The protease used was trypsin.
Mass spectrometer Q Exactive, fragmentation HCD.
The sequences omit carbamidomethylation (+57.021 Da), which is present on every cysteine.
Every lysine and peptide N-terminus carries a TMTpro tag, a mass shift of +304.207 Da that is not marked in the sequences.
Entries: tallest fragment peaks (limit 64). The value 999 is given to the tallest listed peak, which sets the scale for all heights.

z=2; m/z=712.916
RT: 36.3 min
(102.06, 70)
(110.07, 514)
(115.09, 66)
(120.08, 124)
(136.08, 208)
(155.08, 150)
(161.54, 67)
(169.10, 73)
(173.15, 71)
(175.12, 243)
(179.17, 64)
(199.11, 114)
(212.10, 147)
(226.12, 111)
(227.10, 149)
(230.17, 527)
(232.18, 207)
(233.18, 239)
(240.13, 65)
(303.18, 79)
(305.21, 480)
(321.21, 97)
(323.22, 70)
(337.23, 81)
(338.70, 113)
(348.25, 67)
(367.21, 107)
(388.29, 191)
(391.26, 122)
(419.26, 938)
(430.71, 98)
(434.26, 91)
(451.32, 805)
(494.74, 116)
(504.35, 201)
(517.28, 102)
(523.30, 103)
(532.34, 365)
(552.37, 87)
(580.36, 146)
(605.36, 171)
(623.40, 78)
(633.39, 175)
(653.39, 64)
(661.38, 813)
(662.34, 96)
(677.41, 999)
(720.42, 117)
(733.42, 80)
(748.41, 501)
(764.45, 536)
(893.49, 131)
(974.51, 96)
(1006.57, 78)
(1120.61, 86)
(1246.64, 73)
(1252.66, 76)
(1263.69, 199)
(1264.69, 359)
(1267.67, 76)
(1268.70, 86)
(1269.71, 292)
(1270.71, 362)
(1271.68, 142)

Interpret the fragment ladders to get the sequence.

At charge 2+, a precursor m/z of 712.916 gives a neutral mass of 1423.817 Da.

y ions: C-terminus first, starting mass water plus a proton (19.018):
y1 451.32: +432.30 = K(+304.21)
y2 580.36: +129.04 = E
y3 677.41: +97.05 = P
y4 764.45: +87.04 = S
y5 893.49: +129.04 = E
y6 1006.57: +113.08 = L/I
Delta mass, final y ion to intact peptide (MH+): 418.25 = N with the terminal +304.21

b series, N-terminal end first, starting from the mass of a proton (1.007):
b1 419.26: +418.25 = N with the terminal +304.21
b2 532.34: +113.08 = L/I
b3 661.38: +129.04 = E
b4 748.41: +87.03 = S
b6 974.51: +226.10 = a gap, perhaps E + P
(MH+ - H2O) less the final b ion: 432.30 = K(+304.21)

The matched peptide reads NLESPEK and has a calculated mass of 1423.817 Da. The masses do not tell L from I, so that choice is not read from the ladders.

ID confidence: 0.99
Annotation: 102.06 is Imm-E, 199.11 is internal PE-28, 227.10 is internal PE, 305.21 is tag ion, 391.26 is a1, 419.26 is b1, 451.32 is y1, 504.35 is a2, 532.34 is b2, 580.36 is y2, 633.39 is a3, 661.38 is b3, 677.41 is y3, 720.42 is a4, 748.41 is b4, 764.45 is y4, 893.49 is y5, 974.51 is b6, 1006.57 is y6